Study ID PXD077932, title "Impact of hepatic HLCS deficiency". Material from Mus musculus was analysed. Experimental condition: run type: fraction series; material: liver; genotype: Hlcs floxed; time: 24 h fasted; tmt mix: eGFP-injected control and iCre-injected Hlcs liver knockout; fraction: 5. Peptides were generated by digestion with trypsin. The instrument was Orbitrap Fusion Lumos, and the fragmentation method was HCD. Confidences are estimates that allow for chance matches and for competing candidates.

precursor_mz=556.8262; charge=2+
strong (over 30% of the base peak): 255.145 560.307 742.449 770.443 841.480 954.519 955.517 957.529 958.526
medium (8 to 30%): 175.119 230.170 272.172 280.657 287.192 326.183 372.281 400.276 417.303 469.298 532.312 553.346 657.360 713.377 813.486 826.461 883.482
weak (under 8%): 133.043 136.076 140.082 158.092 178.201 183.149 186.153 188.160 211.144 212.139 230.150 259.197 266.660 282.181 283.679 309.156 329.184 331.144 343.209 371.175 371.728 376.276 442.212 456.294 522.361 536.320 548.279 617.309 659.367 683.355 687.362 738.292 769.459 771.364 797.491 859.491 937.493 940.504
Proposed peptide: (tmt)-GLC(cam)PLAPR
Posterior probability: 0.99
Precursor error: +0.3 ppm | Matched intensity: 55% | From protein: Aspartate dehydrogenase domain-containing protein (Aspdh, Q9DCQ2)
Ion assignments: C(cam) immonium = 133.043, y1-NH3 = 158.092, y1 = 175.119, int PL-CO = 183.149, int PL = 211.144, whole tag = 230.170, y2-NH3 = 255.145, a1 = 259.197, y2 = 272.172, int PLA = 282.181, b1 = 287.192, y3-NH3 = 326.183, y3 = 343.209, int LC(cam)P = 371.175, a2 = 372.281, b2 = 400.276, int C(cam)PLA = 442.212, y4 = 456.294, a3 = 532.312, y5-NH3 = 536.320, y5 = 553.346, b3 = 560.307, b4 = 657.360, y6 = 713.377, a5 = 742.449, b5 = 770.443, a6 = 813.486, y7 = 826.461, b6 = 841.480